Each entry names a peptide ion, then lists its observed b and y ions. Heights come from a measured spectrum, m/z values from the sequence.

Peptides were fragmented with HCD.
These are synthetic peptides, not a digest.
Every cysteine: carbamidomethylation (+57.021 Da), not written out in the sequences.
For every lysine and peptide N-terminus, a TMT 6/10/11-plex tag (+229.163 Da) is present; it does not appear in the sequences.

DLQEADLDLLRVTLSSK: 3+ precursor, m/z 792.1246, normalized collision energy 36
345.1971|0.375 (b1)
376.2757|0.375 (y1)
458.2812|0.125 (b2)
463.3078|0.125 (y2)
550.3398|0.250 (y3)
586.3398|0.125 (b3)
623.4082|1.000 (y9++)
663.4238|0.125 (y4)
715.3824|0.125 (b4)
737.4637|0.625 (y11++)
764.4716|0.375 (y5)
830.4958|0.125 (y13++)
863.5400|0.250 (y6)
901.4465|0.500 (b6)
1015.5884|0.250 (y16++)
1129.5575|0.625 (b8)

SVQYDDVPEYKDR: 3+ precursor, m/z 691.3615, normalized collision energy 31
175.1190|0.200 (y1)
317.2022|0.050 (b1)
405.7372|0.090 (y4++)
416.2707|0.070 (b2)
518.7849|0.180 (y6++)
544.3292|0.080 (b3)
568.3191|1.000 (y7++)
625.8326|0.230 (y8++)
707.3926|0.010 (b4)
764.8777|0.020 (y10++)
822.4195|0.170 (b5)
828.9070|0.040 (y11++)
878.4412|0.040 (y12++)
937.4465|0.600 (b6)
949.4828|0.270 (b12++)
1036.5625|0.170 (y6)
1262.6102|0.010 (b9)

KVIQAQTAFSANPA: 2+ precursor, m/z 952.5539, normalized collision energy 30
187.1077|0.670 (y2)
301.1506|0.160 (y3)
372.1878|0.010 (y4)
587.4281|0.080 (b1)
614.3949|0.530 (b7++)
649.9135|1.000 (b8++)
686.4965|0.060 (b2)
723.4477|0.660 (b9++)
766.9637|0.730 (b10++)
799.5806|0.090 (b3)
802.4822|0.200 (b11++)
859.5037|0.750 (b12++)
908.0301|0.040 (b13++)
927.6392|0.110 (b4)
998.6763|0.090 (b5)
1126.7349|0.150 (b6)
1227.7825|0.080 (b7)
1298.8197|0.150 (b8)
1445.8881|0.110 (b9)
1532.9200|0.050 (b10)
1603.9572|0.050 (b11)
1718.0001|0.070 (b12)

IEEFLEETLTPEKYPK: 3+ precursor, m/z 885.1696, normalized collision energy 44
343.2543|0.410 (b1)
376.2757|0.410 (y1)
472.2969|0.500 (b2)
473.3285|1.000 (y2)
497.3285|0.070 (y4++)
601.3395|0.860 (b3)
610.3762|0.150 (y6++)
636.3918|0.180 (y3)
748.4079|0.890 (b4)
861.4919|0.460 (b5)
990.5345|0.440 (b6)
993.6497|0.060 (y4)
1119.5771|0.290 (b7)
1122.6923|0.020 (y5)
1219.7451|0.160 (y6)
1220.6248|0.140 (b8)
1333.7089|0.030 (b9)
1434.7566|0.030 (b10)

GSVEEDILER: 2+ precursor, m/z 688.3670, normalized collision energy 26
175.1190|0.390 (y1)
287.1917|0.040 (b1)
304.1616|0.020 (y2)
374.2237|0.050 (b2)
417.2456|0.030 (y3)
473.2921|0.060 (b3)
530.3297|0.840 (y4)
602.3347|0.150 (b4)
645.3566|0.120 (y5)
731.3773|0.130 (b5)
774.3992|0.100 (y6)
846.4042|1.000 (b6)
903.4418|0.050 (y7)
959.4883|0.230 (b7)
1002.5102|0.040 (y8)
1072.5724|0.150 (b8)
1089.5422|0.040 (y9)
1201.6150|0.300 (b9)

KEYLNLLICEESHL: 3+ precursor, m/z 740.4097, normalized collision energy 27
269.1608|0.480 (y2)
356.1928|0.310 (y3)
358.7390|0.110 (b2++)
440.2707|0.150 (b3++)
485.2354|0.100 (y4)
496.8127|0.150 (b4++)
553.8342|0.310 (b5++)
610.3762|0.590 (b6++)
614.2780|0.070 (y5)
666.9182|1.000 (b7++)
723.4603|0.760 (b8++)
774.3087|0.210 (y6)
803.4756|0.210 (b9++)
867.9969|0.260 (b10++)
887.3928|0.130 (y7)
932.5182|0.660 (b11++)
976.0342|0.710 (b12++)
1000.4768|0.130 (y8)
1445.9132|0.060 (b8)

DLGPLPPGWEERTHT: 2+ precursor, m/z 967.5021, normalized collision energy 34
257.1244|0.060 (y2)
345.1971|1.000 (b1)
358.1721|0.020 (y3)
458.2812|0.310 (b2)
514.2732|0.090 (y4)
515.3027|0.430 (b3)
556.7596|0.030 (y9++)
605.2860|0.090 (y10++)
612.3555|0.220 (b4)
643.3158|0.140 (y5)
725.4395|0.460 (b5)
772.3584|0.040 (y6)
788.9197|0.070 (b12++)
839.4435|0.040 (b13++)
907.9730|0.170 (b14++)
1015.4592|0.050 (y8)
1112.5120|0.100 (y9)
1162.6458|0.030 (b9)
1209.5647|0.370 (y10)
1322.6488|0.020 (y11)
1419.7015|0.080 (y12)
1420.7310|0.050 (b11)
1476.7230|0.110 (y13)
1589.8070|0.100 (y14)

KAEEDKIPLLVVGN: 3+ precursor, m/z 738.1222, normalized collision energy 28
133.0608|0.292 (y1)
190.0822|0.375 (y2)
289.1506|0.417 (y3)
388.2191|0.083 (y4)
394.2575|0.042 (b3++)
458.7788|0.042 (b4++)
501.3031|0.167 (y5)
516.2923|0.250 (b5++)
694.9213|0.125 (b6++)
711.4399|0.208 (y7)
751.4633|0.958 (b7++)
856.5317|0.208 (b9++)
913.0737|0.583 (b10++)
962.6080|1.000 (b11++)
1012.1422|0.292 (b12++)
1040.6528|0.167 (b13++)

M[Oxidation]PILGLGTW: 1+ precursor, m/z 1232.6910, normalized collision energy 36
205.0972|0.140 (y1)
306.1448|0.100 (y2)
363.1663|0.040 (y3)
377.2056|1.000 (b1)
474.2584|0.140 (b2)
533.2719|0.030 (y5)
587.3424|0.380 (b3)
646.3559|0.080 (y6)
700.4265|0.180 (b4)
757.4479|0.200 (b5)
856.4927|0.120 (y8)
870.5320|0.050 (b6)
927.5535|0.030 (b7)

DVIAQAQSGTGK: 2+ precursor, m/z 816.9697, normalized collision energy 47
345.1971|1.000 (b1)
376.2757|0.060 (y1)
433.2972|0.100 (y2)
444.2656|0.510 (b2)
534.3448|0.040 (y3)
557.3496|0.260 (b3)
591.3663|0.060 (y4)
628.3867|0.150 (b4)
678.3984|0.060 (y5)
756.4453|0.080 (b5)
806.4570|0.020 (y6)
827.4824|0.020 (b6)
877.4941|0.020 (y7)